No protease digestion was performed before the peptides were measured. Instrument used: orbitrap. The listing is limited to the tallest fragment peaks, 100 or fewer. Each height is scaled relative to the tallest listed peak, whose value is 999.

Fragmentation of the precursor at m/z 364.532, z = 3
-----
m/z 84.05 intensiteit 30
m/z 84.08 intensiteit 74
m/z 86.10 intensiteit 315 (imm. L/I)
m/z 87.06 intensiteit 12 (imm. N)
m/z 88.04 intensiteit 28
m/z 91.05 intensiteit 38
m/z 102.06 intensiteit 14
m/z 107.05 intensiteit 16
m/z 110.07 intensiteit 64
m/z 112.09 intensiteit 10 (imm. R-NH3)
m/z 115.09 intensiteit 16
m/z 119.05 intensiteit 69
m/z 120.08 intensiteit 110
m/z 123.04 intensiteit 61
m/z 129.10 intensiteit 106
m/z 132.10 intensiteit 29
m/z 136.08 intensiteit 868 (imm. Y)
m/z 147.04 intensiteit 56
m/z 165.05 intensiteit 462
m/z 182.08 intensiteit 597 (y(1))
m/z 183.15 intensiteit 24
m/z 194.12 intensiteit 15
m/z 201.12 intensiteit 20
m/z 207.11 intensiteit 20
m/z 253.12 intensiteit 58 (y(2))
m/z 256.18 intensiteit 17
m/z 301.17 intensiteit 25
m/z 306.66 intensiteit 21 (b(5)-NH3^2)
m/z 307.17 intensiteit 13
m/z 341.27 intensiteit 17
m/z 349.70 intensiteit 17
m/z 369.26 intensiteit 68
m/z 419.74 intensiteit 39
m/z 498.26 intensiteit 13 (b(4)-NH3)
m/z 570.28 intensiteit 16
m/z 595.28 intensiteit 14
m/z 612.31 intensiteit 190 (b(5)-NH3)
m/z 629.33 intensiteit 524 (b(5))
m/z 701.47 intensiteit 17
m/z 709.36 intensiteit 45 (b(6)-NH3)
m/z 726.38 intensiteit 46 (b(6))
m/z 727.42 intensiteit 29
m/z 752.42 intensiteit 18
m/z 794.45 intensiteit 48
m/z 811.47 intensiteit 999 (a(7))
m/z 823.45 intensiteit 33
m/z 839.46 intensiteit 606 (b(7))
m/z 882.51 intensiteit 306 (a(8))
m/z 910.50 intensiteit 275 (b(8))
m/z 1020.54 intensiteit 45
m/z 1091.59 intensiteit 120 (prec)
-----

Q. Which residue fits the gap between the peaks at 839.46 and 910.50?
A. The gap equals 71.04 and corresponds to alanine (A), which has a residue mass of 71.04.

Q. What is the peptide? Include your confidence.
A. RMRANPLAY
Assignment confidence: near certain
Other contenders: none